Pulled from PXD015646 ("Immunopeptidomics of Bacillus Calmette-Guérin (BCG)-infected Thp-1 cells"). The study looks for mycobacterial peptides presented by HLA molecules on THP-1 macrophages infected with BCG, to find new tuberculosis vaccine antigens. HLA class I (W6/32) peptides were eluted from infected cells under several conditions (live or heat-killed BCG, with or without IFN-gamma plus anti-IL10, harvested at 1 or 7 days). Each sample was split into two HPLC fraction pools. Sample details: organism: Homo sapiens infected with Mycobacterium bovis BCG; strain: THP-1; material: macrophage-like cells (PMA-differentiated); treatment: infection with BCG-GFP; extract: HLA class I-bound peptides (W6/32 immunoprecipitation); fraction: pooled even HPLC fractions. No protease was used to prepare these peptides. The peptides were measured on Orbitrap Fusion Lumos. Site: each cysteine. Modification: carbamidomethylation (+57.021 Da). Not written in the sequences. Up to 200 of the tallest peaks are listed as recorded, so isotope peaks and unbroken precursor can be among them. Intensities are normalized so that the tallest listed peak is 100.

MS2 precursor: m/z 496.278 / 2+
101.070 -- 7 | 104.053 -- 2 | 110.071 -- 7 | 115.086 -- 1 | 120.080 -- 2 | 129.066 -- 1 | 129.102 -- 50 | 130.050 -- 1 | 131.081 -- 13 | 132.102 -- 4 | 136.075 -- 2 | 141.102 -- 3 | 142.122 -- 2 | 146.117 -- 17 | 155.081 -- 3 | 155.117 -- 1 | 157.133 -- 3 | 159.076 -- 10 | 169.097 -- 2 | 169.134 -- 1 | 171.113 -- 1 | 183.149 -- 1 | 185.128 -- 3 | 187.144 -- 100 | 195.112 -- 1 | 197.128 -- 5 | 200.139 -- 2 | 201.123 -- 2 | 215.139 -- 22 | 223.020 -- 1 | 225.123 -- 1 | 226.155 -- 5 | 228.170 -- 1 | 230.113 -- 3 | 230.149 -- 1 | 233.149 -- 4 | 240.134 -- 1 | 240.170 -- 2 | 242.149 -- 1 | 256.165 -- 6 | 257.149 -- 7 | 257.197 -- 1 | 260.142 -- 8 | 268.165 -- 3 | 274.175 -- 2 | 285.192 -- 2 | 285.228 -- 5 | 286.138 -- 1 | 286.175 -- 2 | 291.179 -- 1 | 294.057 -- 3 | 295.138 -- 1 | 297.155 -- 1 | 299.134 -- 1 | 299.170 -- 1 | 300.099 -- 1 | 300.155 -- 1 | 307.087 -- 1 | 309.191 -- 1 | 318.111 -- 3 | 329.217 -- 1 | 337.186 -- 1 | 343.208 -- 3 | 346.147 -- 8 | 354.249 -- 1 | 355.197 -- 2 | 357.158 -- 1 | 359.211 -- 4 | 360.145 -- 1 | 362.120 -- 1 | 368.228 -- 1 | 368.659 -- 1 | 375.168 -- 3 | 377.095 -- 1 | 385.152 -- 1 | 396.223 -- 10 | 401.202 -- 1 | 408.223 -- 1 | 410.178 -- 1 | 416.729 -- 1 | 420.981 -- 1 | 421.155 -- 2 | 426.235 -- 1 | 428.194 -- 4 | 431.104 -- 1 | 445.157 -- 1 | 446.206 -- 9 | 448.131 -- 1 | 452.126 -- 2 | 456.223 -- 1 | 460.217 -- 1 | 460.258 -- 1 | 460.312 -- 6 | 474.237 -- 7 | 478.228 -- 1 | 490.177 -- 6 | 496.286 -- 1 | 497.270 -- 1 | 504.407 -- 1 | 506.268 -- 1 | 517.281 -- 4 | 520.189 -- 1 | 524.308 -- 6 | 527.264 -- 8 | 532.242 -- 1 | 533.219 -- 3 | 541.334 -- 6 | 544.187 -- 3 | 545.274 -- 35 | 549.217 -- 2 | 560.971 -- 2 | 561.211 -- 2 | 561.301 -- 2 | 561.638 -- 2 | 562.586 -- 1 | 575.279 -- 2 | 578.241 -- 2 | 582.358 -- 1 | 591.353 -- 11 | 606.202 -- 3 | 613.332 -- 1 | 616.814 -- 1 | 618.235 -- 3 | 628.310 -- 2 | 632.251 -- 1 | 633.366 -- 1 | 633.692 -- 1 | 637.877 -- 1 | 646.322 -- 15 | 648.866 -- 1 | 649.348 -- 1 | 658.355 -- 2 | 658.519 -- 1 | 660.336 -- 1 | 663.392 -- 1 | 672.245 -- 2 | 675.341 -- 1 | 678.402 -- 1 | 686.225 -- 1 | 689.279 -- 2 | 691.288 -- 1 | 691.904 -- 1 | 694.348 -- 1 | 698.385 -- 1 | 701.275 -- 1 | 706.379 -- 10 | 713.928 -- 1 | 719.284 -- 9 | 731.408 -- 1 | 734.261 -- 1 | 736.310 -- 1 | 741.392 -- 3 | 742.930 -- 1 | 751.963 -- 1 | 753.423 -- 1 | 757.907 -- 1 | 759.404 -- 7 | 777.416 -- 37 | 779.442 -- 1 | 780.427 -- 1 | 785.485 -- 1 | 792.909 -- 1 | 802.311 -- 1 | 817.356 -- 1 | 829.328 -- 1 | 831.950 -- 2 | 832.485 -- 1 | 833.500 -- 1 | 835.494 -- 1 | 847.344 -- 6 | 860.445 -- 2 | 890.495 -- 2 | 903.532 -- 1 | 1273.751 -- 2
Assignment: TLADMKVTL (prob. 99%)
Modifications: none
Calculated monoisotopic mass: 990.5420 Da
Share of listed intensity explained: 38%
Bond coverage: 8 of 8
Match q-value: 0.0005
Measured neutral mass: 990.541 Da
Order not shown by the fragments: none
Ion assignments:
- 187.144: a2
- 777.416: y7
- 215.139: b2
- 591.353: y5
- 706.379: y6
- 446.206: int. ADMK
- 759.404: b7
- 474.237: int. DMKV
- 460.312: y4
- 197.128: b2-H2O
- 233.149: y2
- 359.211: int. MKV
- 132.102: y1
- 268.165: b3-H2O
- 318.111: int. ADM
- 741.392: b7-H2O
- 375.168: int. DMK
- 286.175: b3
- 890.495: y8
- 860.445: b8
- 104.053: immonium M
- 401.202: b4
- 460.258: int. MKVT
- 329.217: int. KVT
- 532.242: b5
- 731.408: a7
- 300.155: int. LAD
- 660.336: b6